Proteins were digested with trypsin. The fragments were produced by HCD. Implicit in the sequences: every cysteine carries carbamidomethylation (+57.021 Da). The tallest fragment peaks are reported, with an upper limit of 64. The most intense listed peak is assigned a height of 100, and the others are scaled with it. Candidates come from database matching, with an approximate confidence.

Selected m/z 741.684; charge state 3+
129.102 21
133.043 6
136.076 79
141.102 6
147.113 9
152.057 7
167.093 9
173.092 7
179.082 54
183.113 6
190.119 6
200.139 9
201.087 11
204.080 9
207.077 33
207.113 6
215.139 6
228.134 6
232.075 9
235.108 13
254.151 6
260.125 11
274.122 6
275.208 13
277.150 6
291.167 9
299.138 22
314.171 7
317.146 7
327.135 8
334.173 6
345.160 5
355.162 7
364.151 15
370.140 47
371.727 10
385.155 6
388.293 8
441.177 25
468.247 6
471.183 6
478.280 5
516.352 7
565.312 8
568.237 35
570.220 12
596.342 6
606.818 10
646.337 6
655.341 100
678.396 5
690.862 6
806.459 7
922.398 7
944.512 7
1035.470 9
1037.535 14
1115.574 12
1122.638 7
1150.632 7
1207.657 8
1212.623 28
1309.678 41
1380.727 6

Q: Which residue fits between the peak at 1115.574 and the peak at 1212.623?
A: The peaks are 97.049 apart, matching proline (P) with residue mass 97.053.

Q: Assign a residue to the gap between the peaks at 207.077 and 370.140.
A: With a residue mass of 163.063, tyrosine (Y) matches the gap of 163.063.

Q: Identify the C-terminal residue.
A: K (lysine).

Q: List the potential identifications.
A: [Carbamyl]-YYAELCAPPGNSDPEQLKK, very high, 99%

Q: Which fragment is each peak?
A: 655.341 = y12^2, 136.076 = Imm-Y, 179.082 = a1, 370.140 = b2, 1309.678 = y12, 568.237 = internal-PPGNSD, 207.077 = b1, 1212.623 = y11, 441.177 = b3, 129.102 = y1-H2O, 364.151 = internal-YAE, 275.208 = y2, 235.108 = internal-YA, 570.220 = b4, 1115.574 = y10, 201.087 = internal-AE, 371.727 = y6^2, 606.818 = y11^2, 147.113 = y1, 232.075 = internal-CA, 204.080 = internal-CA-CO, 388.293 = y3, 516.352 = y4, 355.162 = internal-PEQ, 173.092 = internal-AE-CO, 944.512 = y8, 314.171 = internal-AEL, 596.342 = internal-PEQLK, 646.337 = y12-H2O^2, 690.862 = y13^2, 471.183 = internal-PGNSD, 274.122 = internal-LC, 133.043 = Imm-C(cam), 468.247 = internal-PEQL, 207.113 = internal-YA-CO, 345.160 = internal-LCA